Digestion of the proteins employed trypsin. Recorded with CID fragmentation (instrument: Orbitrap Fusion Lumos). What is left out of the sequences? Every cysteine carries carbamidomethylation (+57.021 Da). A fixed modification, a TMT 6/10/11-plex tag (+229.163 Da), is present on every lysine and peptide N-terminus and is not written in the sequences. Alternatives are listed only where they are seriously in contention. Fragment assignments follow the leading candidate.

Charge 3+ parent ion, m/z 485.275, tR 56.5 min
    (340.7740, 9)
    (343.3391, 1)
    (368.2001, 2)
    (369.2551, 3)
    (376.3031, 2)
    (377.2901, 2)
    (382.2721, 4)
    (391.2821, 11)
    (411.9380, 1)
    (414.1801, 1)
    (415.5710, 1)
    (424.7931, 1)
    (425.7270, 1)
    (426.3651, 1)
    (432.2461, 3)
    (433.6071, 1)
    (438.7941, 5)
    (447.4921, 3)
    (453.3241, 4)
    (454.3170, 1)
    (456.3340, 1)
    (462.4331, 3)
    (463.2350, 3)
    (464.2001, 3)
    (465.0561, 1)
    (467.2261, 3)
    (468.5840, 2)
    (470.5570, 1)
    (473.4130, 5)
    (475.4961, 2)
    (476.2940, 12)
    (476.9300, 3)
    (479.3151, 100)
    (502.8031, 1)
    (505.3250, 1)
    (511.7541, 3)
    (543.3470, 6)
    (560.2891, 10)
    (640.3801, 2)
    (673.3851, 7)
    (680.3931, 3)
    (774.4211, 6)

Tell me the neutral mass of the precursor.
Multiplying (m/z − 1.00728) by 3 gives a neutral mass of 1452.803 Da.

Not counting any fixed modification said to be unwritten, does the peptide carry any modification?
Nope.

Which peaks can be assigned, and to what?
432.2461 y3 | 560.2891 y4 | 673.3851 y5 | 774.4211 y6 | 543.3470 b3 | 680.3931 b4 | 640.3801 b9++ | 511.7541 y8-H2O++ | 502.8031 b7-H2O++

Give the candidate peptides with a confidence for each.
AIEHTLQWAR [0.90]; AIEHTIQWAR [0.10]
The sequence fits with Ile and with Leu.

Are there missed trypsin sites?
None were missed.